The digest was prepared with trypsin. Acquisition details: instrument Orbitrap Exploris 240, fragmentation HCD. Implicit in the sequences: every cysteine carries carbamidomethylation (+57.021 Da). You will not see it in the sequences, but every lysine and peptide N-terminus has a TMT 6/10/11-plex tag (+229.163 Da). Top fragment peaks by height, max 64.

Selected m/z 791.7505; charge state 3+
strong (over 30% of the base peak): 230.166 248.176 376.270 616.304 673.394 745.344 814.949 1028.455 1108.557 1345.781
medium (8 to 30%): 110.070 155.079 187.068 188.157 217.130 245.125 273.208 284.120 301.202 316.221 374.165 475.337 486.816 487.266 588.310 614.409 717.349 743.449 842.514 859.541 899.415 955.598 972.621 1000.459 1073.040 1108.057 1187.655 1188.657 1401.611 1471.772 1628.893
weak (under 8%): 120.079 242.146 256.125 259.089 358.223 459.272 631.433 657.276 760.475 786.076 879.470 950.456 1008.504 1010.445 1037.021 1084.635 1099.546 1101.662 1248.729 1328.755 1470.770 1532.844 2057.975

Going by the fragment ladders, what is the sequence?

For the precursor at m/z 791.7505 in charge state 3+, the neutral mass is 2372.230 Da.

y ladder, read from the C-terminal end, beginning with water plus a proton (19.018):
y1 376.270: +357.252 = K(+229.16)
y2 475.337: +99.067 = V
y3 631.433: +156.096 = R
y4 760.475: +129.042 = E
y5 859.541: +99.066 = V
y6 972.621: +113.080 = L/I
y7 1101.662: +129.041 = E
y8 1248.729: +147.067 = F
y9 1345.781: +97.052 = P
y ion 1628.893: +283.112 = an unread stretch
Step from the final y ion to the whole peptide (MH+): 744.34 = an unread stretch

The b-ion series, read from the N-terminus, with a start of 1.007 (one proton):
b1 301.202: +300.195 = A with the terminal +229.16
b2 358.223: +57.021 = G
b3 487.266: +129.043 = E
b4 616.304: +129.038 = E
b5 745.344: +129.040 = E
b7 899.415: +154.071 = a gap that fits G + P (order open)
b8 1028.455: +129.040 = E
b ion 1401.611: +373.156 = an unread stretch

Reading, N- to C-terminus: AGEEE{154.071}EPFELVERVK (unresolved stretches are given as masses). Mass does not tell L from I, so L stands for either.

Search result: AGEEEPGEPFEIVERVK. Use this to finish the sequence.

- PG: calculated 154.074, observed 154.071
Calculated mass 2372.263 Da; observed 2372.230 Da.

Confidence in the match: 99%
Ion assignments: 120.079 [immonium F], 155.079 [int(PG)], 187.068 [int(GE)], 217.130 [int(PF-CO)], 230.166 [intact tag], 245.125 [int(PF)], 259.089 [int(EE)], 273.208 [a1], 284.120 [int(EPG)], 301.202 [b1], 316.221 [y3++], 358.223 [b2], 374.165 [int(EPF)], 376.270 [y1], 459.272 [a3], 475.337 [y2], 486.816 [y6++], 487.266 [b3], 588.310 [a4], 614.409 [y3-NH3], 616.304 [b4], 631.433 [y3], 657.276 [int(PGEPFE)], 673.394 [y9++], 717.349 [a5], 743.449 [y4-NH3], 745.344 [b5], 760.475 [y4], 786.076 [p-NH3+++], 814.949 [y12++], 842.514 [y5-NH3], 859.541 [y5], 879.470 [y13++], 899.415 [b7], 955.598 [y6-NH3], 972.621 [y6], 1000.459 [a8], 1008.504 [y15++], 1010.445 [b8-H2O], 1028.455 [b8], 1037.021 [y16++], 1084.635 [y7-NH3], 1101.662 [y7], 1248.729 [y8], 1328.755 [y9-NH3], 1345.781 [y9], 1401.611 [b11], 1628.893 [y12]